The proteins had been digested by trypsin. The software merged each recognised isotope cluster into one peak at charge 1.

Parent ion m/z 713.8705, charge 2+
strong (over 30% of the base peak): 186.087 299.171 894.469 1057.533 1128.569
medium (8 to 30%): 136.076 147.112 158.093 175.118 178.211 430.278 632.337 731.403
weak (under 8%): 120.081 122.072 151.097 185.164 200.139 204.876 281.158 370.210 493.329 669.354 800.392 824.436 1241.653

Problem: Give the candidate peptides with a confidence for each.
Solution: NAIAYYVSDAALR, probability 99%

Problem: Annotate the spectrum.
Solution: 175.12 y1, 430.28 y4, 632.34 y6, 731.40 y7, 894.47 y8, 1057.53 y9, 1128.57 y10, 1241.65 y11, 186.09 b2, 299.17 b3, 370.21 b4, 281.16 b3-H2O, 158.09 a2, 136.08 immonium Y